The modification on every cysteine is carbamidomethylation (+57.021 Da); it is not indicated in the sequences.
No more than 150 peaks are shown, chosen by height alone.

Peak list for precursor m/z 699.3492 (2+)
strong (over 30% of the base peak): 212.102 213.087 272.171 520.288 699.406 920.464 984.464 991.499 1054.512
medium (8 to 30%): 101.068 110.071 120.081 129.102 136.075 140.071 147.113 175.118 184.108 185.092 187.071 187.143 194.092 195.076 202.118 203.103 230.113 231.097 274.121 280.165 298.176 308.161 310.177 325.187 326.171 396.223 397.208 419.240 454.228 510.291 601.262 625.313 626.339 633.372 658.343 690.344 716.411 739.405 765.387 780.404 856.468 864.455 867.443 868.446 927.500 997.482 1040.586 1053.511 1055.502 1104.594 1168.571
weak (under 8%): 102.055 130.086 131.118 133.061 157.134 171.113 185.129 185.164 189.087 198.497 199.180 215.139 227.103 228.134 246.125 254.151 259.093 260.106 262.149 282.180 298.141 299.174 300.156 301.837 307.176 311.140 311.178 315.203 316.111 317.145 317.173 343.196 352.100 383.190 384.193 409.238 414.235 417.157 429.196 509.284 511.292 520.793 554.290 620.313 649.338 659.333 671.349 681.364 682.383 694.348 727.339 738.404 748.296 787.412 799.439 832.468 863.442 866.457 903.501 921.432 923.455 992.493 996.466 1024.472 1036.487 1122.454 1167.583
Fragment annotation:
175.118: y(1)
272.171: y(2)
419.240: y(3)
520.288: y(4)
633.372: y(5)
780.404: y(6)
984.464: y(8)
1055.502: y(9)
1168.571: y(10)
230.113: b(2)
343.196: b(3)
414.235: b(4)
716.411: y(6)-CH4SO
863.442: y(7)-CH4SO
920.464: y(8)-CH4SO
991.499: y(9)-CH4SO
212.102: b(2)-H2O
213.087: b(2)-NH3
325.187: b(3)-H2O
326.171: b(3)-NH3
396.223: b(4)-H2O
397.208: b(4)-NH3
454.228: b(5)-NH3
554.290: b(6)-CH4SO
601.262: b(6)-NH3
748.296: b(7)-NH3
202.118: a(2)
315.203: a(3)
690.344: precursor-H2O 2+
352.100: int GM[Oxidation]M[Oxidation]
120.081: imm. F
Suggested sequence: QTLAGM[Oxidation]M[Oxidation]ITFPR
Match confidence: confident, 99%
Monoisotopic mass: 1396.6843 Da
Explained intensity: 41%
Backbone bonds with an ion: 9 of 11
Source protein: Importin N-terminal domain-containing protein (SMACR_00993, A0A8S8ZHG6)
Organism: Sordaria macrospora
Another precursor seems to contribute: ETIGEEIDTVYK (2+, m/z 698.85): y(1) 147.113, b(2) 231.097, y(2) 310.177, y(4) 510.291, y(6) 738.404, y(7) 867.443, y(9) 1053.511

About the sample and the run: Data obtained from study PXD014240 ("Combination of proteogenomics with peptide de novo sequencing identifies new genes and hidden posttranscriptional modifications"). The sample was obtained from Sordaria macrospora. Conditions of this sample: strain: R19027 (wild type); genotype: wild type; genome: PRJNA391581; material: mycelium; time: 7 days; medium: BMM liquid medium; method: trypsin digestion, pH 8. Peptides were generated by digestion with trypsin.